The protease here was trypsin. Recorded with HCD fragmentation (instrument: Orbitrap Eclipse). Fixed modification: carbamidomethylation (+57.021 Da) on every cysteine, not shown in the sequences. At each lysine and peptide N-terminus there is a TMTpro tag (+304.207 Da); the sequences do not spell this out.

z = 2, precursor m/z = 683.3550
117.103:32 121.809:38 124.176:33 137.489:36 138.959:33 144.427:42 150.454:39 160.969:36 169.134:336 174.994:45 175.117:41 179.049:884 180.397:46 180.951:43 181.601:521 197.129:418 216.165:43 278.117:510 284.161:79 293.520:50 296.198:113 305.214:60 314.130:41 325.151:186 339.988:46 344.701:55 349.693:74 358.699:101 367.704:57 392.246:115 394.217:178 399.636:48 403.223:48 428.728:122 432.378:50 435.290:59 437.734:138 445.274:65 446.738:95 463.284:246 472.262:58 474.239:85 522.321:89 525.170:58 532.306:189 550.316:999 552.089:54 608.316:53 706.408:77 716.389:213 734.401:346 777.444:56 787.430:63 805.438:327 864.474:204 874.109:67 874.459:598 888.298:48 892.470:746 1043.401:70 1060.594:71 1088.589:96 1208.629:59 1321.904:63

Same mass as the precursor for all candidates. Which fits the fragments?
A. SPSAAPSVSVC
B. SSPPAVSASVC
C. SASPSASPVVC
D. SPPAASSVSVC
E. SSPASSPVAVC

C, i.e. SASPSASPVVC.

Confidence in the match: 0.99
Identified fragments:
550.316	b3
179.049	y1
892.470	b7
874.459	b7-18
278.117	y2
197.129	internal PV
734.401	b5
169.134	internal PV-28
805.438	b6
463.284	b2
716.389	b5-18
864.474	a7
532.306	b3-18
392.246	b1
296.198	internal PVV
1088.589	b9
522.321	a3
474.239	y4
284.161	internal SPV
706.408	a5
1060.594	a9
445.274	b2-18
787.430	b6-18
305.214	whole tag
435.290	a2
777.444	a6